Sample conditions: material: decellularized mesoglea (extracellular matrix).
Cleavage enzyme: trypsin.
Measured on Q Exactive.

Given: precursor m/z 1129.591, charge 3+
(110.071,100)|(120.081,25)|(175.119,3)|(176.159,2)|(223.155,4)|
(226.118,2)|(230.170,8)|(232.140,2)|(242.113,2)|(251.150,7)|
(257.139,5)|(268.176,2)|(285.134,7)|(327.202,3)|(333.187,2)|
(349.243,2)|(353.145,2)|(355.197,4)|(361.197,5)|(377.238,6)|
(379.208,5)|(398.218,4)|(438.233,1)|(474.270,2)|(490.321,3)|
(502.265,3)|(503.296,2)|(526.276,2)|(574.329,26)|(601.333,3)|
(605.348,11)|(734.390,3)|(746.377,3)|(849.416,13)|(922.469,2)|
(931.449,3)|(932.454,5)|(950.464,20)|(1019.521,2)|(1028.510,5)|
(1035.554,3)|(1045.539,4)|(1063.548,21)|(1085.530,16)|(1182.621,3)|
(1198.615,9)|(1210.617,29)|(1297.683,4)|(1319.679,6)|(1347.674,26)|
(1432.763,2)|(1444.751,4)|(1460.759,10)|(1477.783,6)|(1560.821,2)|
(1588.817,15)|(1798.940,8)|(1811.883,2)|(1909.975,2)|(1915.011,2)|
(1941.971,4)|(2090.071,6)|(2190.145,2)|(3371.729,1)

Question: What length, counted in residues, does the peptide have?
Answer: Number of residues: 30.

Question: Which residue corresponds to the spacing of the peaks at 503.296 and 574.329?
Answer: Taking the difference yields 71.033, in agreement with alanine (A), residue mass 71.037.

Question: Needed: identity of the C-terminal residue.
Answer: Arginine (R).

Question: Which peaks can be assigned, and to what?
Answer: 110.071 = imm. H | 120.081 = imm. F | 175.119 = y1 | 223.155 = int(HL-CO) | 226.118 = int(QP) | 230.170 = tag ion | 232.140 = y2 | 242.113 = int(PSG) | 251.150 = int(HL) | 257.139 = int(FH-CO) | 285.134 = int(FH) | 327.202 = int(VIGG) | 333.187 = y3 | 349.243 = a1 | 355.197 = int(PSGL) | 377.238 = b1 | 379.208 = int(HLQ) | 398.218 = int(IFH) | 490.321 = b2 | 502.265 = int(PSGLF) | 503.296 = y5 | 526.276 = int(FHLQ) | 574.329 = y6 | 601.333 = int(PSGLFV) | 605.348 = b3 | 734.390 = b4 | 746.377 = y8 | 849.416 = b5 | 922.469 = a6 | 932.454 = b6-H2O | 950.464 = b6 | 1028.510 = y11 | 1035.554 = a7 | 1045.539 = b16++ | 1063.548 = b7 | 1085.530 = y12 | 1182.621 = a8 | 1198.615 = y13 | 1210.617 = b8 | 1297.683 = y14 | 1319.679 = a9 | 1347.674 = b9 | 1432.763 = a10 | 1444.751 = y15 | 1460.759 = b10 | 1560.821 = a11 | 1588.817 = b11 | 1798.940 = y19 | 1909.975 = y20-NH3 | 2090.071 = b16

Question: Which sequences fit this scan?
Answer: [TMT6plex]-FLDEDTIFHLQPSGLFVIGGPQGDAGLTGR
Certainty: 0.99
Close rivals: nothing close

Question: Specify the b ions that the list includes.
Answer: b1, b2, b3, b4, b5, b6, b7, b8, b9, b10, b11 and b16.